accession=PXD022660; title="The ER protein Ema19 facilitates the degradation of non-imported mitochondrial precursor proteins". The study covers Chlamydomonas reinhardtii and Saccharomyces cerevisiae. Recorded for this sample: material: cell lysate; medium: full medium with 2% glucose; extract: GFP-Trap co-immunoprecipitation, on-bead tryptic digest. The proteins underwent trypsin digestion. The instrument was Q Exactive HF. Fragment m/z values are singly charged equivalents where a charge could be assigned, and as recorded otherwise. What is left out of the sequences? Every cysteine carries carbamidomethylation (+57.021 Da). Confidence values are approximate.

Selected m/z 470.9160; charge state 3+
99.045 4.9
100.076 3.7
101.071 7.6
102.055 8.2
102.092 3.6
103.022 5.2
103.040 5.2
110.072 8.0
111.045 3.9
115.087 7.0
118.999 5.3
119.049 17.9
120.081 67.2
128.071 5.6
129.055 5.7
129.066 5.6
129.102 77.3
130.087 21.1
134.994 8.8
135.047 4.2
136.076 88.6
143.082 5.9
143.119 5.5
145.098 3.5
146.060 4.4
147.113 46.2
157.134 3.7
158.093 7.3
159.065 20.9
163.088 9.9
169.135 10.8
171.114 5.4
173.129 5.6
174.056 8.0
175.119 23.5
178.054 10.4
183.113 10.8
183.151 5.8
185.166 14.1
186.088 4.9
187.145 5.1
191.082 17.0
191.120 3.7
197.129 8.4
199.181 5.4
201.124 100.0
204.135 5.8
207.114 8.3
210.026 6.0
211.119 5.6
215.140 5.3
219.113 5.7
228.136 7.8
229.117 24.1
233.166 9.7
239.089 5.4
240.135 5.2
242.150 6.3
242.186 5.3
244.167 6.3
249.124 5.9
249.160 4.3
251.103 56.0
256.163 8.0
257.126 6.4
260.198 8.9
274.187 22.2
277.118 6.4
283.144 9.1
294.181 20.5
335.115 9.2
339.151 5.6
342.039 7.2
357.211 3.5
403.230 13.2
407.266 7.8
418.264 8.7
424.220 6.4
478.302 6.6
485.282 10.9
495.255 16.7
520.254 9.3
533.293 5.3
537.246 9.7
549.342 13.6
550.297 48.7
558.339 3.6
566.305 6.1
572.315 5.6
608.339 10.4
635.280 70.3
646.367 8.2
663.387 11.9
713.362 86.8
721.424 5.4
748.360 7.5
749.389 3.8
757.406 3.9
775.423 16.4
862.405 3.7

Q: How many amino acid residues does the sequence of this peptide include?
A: Number of residues: 11.

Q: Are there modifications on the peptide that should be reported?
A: No.

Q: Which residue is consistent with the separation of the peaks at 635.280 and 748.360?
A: Spacing 113.080 -> leucine or isoleucine (L/I), residue mass 113.084.

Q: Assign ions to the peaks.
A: [(147.113, "y1"), (294.181, "y2"), (663.387, "y5"), (229.117, "b2"), (635.280, "b5"), (748.360, "b6"), (129.102, "y1-H2O"), (130.087, "y1-NH3"), (646.367, "y5-NH3"), (201.124, "a2"), (102.055, "E immonium"), (120.081, "F immonium"), (136.076, "Y immonium")]

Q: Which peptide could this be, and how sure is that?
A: LDNEYLVNRFK
Reliability: high

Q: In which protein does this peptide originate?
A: Telomere length regulation protein ELG1 (ELG1, Q12050, Saccharomyces cerevisiae), residues 639 to 649.

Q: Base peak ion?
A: The m/z 201.124 peak is a2, meaning the first 2 residues (LD), charge 1+, minus CO.

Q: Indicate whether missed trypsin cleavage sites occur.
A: The peptide has 1, after R9.

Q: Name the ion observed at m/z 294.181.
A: m/z 294.181: y2, the last 2 residues (FK), charge 1+.